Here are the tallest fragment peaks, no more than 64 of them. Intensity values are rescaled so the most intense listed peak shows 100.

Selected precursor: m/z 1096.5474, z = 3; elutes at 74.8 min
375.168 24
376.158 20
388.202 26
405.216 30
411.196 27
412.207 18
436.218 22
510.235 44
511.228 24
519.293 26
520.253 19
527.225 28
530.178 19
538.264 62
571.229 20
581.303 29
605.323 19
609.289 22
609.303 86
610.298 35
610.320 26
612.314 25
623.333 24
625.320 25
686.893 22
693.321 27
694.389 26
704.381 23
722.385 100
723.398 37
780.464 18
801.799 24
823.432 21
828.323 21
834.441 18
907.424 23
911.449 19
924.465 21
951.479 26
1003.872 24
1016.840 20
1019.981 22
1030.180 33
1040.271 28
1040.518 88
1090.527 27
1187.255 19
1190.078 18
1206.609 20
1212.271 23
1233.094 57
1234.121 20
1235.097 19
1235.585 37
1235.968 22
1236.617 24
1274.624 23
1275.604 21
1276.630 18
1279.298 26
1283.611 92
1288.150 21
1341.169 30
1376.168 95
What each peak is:
686.89	y12^2+
1233.09	y22^2+
1283.61	y23^2+ +T
538.26	b5
609.30	b6 +A
722.39	b7 +I
823.43	b8 +T
520.25	b5-H2O
704.38	b7-H2O
581.30	a6
694.39	a7
1090.53	parent-H2O^3+
ID: GFSFVAITSDDESQAMQTVGVHSIVQQLHR
Assignment confidence: about even

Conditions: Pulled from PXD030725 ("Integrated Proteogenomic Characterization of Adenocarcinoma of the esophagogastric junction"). The biological source of the sample is Homo sapiens. Sample conditions: material: esophagogastric junction tissue. Digestion: trypsin. MS/MS acquired on autoflex.